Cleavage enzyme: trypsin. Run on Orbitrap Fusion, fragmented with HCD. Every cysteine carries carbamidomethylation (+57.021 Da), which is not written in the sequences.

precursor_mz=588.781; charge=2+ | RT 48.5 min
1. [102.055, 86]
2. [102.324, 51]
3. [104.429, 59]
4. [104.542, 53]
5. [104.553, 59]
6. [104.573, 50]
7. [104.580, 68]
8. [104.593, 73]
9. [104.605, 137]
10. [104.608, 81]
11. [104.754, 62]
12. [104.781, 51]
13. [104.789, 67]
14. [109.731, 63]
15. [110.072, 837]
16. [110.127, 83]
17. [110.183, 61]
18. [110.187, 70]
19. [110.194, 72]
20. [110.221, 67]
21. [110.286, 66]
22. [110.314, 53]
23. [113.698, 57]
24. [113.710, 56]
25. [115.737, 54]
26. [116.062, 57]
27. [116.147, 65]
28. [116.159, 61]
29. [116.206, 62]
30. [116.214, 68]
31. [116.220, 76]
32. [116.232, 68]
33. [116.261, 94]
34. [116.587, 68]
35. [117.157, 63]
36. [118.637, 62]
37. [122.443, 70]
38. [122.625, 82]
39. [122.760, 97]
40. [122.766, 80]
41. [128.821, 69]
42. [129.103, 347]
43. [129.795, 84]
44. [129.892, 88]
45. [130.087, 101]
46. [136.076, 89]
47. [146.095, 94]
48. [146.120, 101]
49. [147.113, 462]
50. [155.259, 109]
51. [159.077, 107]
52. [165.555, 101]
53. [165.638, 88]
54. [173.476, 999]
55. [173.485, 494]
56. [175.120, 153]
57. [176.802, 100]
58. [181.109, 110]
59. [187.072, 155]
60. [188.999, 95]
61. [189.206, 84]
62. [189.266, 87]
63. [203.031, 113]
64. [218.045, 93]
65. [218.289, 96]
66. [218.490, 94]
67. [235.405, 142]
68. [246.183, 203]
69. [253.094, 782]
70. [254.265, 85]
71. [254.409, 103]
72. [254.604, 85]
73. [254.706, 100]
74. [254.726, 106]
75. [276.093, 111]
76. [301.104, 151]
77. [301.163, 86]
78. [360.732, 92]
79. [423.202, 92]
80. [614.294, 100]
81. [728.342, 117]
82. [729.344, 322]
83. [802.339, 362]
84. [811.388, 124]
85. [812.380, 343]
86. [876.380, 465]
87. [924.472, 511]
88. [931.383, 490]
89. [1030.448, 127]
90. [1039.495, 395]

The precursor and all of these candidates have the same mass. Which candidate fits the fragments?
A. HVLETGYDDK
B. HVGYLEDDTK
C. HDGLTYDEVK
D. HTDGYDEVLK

C, peptide HDGLTYDEVK.

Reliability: confident
Annotated peaks: y1 = 147.113, y2 = 246.183, y8 = 924.472, y9 = 1039.495, b2 = 253.094, b4 = 423.202, b7 = 802.339, b8 = 931.383, b9 = 1030.448, y1-H2O = 129.103, y1-NH3 = 130.087, immonium E = 102.055, immonium H = 110.072, immonium Y = 136.076